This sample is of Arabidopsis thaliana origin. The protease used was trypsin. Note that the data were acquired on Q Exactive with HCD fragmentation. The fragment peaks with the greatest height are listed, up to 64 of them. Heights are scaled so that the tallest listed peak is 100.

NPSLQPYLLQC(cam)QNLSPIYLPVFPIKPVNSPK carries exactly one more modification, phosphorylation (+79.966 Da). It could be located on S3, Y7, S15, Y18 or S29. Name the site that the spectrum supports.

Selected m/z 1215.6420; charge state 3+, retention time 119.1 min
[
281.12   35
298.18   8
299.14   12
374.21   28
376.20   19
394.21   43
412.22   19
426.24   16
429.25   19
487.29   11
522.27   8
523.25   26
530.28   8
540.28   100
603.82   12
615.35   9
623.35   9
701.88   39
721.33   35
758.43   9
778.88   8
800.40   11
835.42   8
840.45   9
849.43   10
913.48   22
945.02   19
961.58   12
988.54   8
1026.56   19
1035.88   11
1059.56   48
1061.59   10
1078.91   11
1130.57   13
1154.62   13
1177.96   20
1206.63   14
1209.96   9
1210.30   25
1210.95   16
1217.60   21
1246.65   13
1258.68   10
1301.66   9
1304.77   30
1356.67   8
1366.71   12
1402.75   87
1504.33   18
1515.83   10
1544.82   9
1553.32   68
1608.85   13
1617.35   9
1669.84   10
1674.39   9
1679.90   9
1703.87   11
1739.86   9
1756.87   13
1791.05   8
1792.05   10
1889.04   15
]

Modified at S29: NPSLQPYLLQC(cam)QNLSPIYLPVFPIKPVNS(ph)PK. Take y12++ at 701.88, y9+ at 1059.56 and y12+ at 1402.75: this evidence fits S29 and not Y18. It is S29, and not S15, that fits y12++ at 701.88, y9+ at 1059.56 and y12+ at 1402.75. y12++ at 701.88, y9+ at 1059.56 and y12+ at 1402.75 will fit S29 but will not fit Y7.

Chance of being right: 95%
Identified fragments:
* 721.33 = y6+
* 849.43 = y7+
* 1059.56 = y9+
* 530.28 = y9++
* 1206.63 = y10+
* 603.82 = y10++
* 1402.75 = y12+
* 701.88 = y12++
* 1515.83 = y13+
* 1889.04 = y16+
* 945.02 = y16++
* 988.54 = y17++
* 1366.71 = y23++
* 1553.32 = y26++
* 1617.35 = y27++
* 299.14 = b3+
* 412.22 = b4+
* 540.28 = b5+
* 800.40 = b7+
* 913.48 = b8+
* 1026.56 = b9+
* 1154.62 = b10+
* 1669.84 = b14+
* 1756.87 = b15+
* 623.35 = y6-H3PO4+
* 961.58 = y9-H3PO4+
* 1304.77 = y12-H3PO4+
* 1791.05 = y16-H3PO4+
* 1301.66 = y22-NH3++
* 1504.33 = y26-H3PO4++
* 1544.82 = y26-NH3++
* 281.12 = b3-H2O+
* 394.21 = b4-H2O+
* 522.27 = b5-H2O+
* 523.25 = b5-NH3+
* 1739.86 = b15-NH3+
* 1209.96 = precursor-NH3+++
* 298.18 = int(PSL)
* 374.21 = int(PYL)
* 426.24 = int(PSLQ)
* 487.29 = int(PYLL)
* 615.35 = int(PYLLQ)
* 1210.30 = precursor-NH3+++ isotope
* 1792.05 = y16-H3PO4+ isotope